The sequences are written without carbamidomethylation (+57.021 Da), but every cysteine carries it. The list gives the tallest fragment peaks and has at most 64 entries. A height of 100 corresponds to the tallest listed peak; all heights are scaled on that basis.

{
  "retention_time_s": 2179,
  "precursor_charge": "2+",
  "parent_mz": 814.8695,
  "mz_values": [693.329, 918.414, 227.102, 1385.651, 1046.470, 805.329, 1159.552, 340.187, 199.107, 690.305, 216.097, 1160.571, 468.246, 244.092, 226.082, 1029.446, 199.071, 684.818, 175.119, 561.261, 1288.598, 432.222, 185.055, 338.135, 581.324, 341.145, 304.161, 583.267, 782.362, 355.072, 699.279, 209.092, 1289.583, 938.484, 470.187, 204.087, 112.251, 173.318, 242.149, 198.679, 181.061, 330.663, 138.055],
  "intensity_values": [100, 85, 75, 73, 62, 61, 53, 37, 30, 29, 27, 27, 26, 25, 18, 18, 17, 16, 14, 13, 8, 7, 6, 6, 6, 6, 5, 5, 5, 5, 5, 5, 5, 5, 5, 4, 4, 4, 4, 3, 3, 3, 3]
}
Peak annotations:
| m/z | ion |
|---|---|
| 175.119 | y1 |
| 199.107 | internal EP-CO |
| 209.092 | internal EP-H2O |
| 216.097 | a2 |
| 226.082 | b2-H2O |
| 227.102 | internal EP |
| 242.149 | internal LQ |
| 244.092 | b2 |
| 304.161 | y2 |
| 340.187 | internal PEL |
| 341.145 | b3 |
| 432.222 | y3 |
| 468.246 | internal PELQ |
| 470.187 | b4 |
| 561.261 | y4 |
| 581.324 | internal PELQL |
| 583.267 | b5 |
| 684.818 | y11-NH3^2 |
| 690.305 | y5 |
| 693.329 | y11^2 |
| 805.329 | y6 |
| 918.414 | y7 |
| 1029.446 | y8-NH3 |
| 1046.470 | y8 |
| 1159.552 | y9 |
| 1288.598 | y10 |
| 1385.651 | y11 |
Candidate peptides: {"NEPELQLDEEQER": 0.99}
Mods: none
Elemental formula: C66H105N19O29
Theoretical neutral mass: 1627.7326 Da
Error: -5.0 ppm
Matched intensity: 88%
Bonds covered: 11 of 12
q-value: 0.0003
Observed mass: 1627.724 Da

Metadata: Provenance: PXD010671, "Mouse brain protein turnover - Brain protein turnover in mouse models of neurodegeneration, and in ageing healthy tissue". The sample is from Mus musculus. Conditions of this sample: medium: heavy lysine (13C6-lysine) diet. Protease used: trypsin. Fragment spectra were generated by HCD and measured on Q Exactive.